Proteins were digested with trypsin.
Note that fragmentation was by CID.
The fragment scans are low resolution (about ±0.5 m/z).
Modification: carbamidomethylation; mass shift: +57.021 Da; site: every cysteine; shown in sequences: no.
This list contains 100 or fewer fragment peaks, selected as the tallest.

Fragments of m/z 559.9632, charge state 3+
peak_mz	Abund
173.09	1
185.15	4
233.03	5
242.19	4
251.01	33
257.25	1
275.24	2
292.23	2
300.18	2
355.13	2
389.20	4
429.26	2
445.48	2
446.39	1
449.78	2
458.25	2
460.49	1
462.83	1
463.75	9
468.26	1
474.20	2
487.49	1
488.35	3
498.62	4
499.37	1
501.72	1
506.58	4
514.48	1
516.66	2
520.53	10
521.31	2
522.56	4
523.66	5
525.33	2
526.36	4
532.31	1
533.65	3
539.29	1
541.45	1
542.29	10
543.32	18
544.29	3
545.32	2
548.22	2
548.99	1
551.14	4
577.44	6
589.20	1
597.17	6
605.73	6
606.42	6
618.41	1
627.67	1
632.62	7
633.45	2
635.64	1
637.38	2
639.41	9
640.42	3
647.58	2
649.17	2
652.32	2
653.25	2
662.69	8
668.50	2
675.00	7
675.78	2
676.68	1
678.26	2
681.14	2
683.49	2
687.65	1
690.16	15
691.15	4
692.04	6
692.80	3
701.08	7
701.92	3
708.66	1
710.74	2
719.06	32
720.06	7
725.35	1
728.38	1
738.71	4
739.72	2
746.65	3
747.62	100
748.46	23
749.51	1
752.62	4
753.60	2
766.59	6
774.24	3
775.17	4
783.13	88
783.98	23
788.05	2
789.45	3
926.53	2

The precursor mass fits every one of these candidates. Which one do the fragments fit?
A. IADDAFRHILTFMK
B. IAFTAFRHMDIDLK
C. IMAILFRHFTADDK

Candidate A, IADDAFRHILTFMK. b and y ions with a match: 20 for A, 7 for B and 7 for C.

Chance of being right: 0.99
Fragment assignments:
526.36 y4
639.41 y5
690.16 y11++
747.62 y12++
783.13 y13++
185.15 b2
789.45 b7
926.53 b8
463.75 b8++
520.53 b9++
640.42 y5 isotope